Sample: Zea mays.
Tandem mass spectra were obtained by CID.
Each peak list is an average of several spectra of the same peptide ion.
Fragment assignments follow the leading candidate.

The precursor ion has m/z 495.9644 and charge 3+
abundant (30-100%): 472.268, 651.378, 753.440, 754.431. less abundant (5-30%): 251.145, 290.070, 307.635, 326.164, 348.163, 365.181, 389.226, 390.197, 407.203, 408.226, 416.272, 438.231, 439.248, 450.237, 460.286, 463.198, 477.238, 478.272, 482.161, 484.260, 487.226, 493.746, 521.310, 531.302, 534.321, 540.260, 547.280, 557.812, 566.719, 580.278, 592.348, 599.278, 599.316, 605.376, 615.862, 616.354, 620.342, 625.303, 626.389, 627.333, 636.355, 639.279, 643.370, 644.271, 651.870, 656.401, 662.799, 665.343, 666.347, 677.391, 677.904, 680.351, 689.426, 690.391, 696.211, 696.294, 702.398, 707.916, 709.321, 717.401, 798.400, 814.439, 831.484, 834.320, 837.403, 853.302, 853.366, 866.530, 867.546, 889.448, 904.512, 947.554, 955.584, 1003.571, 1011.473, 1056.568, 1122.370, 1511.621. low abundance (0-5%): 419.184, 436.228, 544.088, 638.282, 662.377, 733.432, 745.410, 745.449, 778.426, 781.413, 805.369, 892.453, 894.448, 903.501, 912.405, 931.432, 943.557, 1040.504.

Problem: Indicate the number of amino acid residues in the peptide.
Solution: Residue count: 14.

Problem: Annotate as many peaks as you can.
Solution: 472.268 is y(4) | 656.401 is y(6) +AI | 753.440 is y(7) +P | 866.530 is y(8) +I | 1003.571 is y(9) +H | 615.862 is y(11)^2 +VQ | 651.378 is y(12)^2 +A | 707.916 is y(13)^2 +L | 620.342 is b(6) | 733.432 is b(7) +I | 557.812 is y(10)-17^2 | 592.348 is a(6) | 326.164 is internal PEV | 436.228 is internal AVQH | 439.248 is internal IPEV | 478.272 is internal VQHI | 616.354 is y(11)^2 M+1 | 651.870 is y(12)^2 M+1 | 754.431 is y(7) M+1 | 867.546 is y(8) M+1

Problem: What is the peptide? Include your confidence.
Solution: ALAVQHIPAIPEVK, probability 0.99